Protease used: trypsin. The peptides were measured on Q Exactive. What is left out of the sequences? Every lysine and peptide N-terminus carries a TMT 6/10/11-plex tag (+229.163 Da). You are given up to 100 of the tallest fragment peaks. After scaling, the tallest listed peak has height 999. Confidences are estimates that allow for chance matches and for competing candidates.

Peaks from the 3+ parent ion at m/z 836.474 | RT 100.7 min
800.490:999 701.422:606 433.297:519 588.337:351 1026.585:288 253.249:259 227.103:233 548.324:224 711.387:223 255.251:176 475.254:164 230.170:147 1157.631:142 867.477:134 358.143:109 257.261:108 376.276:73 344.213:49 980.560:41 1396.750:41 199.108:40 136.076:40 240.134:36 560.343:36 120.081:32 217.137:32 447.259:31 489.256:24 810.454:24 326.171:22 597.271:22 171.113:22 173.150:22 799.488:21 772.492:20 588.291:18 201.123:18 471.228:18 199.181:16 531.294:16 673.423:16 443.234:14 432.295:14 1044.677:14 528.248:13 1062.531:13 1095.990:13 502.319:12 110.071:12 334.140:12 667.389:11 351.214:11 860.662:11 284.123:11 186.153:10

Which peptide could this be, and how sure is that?
NMIIVPEMIGSIIGVYN[Deamidated]GK, probability 99%

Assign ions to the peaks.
{"136.076": "immonium Y", "171.113": "internal IG", "199.108": "internal PE-CO", "201.123": "internal SI", "227.103": "internal PE", "230.170": "tag ion", "326.171": "internal VPE", "344.213": "b1", "358.143": "internal PEM", "376.276": "y1", "433.297": "y2", "447.259": "a2", "471.228": "internal PEMI", "475.254": "b2", "528.248": "internal PEMIG", "531.294": "y3-NH3", "548.324": "y3", "560.343": "a3", "588.337": "b3", "673.423": "a4", "701.422": "b4", "711.387": "y4", "772.492": "a5", "800.490": "b5", "810.454": "y5", "867.477": "y6", "980.560": "y7", "1026.585": "b7", "1157.631": "b8", "1396.750": "b11-H2O"}

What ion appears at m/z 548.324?
At m/z 548.324 the ion is y3, which denotes the last 3 residues (NGK), charge 1+.

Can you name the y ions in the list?
y1, y2, y3, y4, y5, y6 and y7.

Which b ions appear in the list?
b1, b2, b3, b4, b5, b7 and b8.

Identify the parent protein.
40S ribosomal protein S15-4 (KIW84_061584, A0A9D4W5F4, Pisum sativum), residues 175 to 193; the same sequence is also encoded elsewhere (other genes: 3).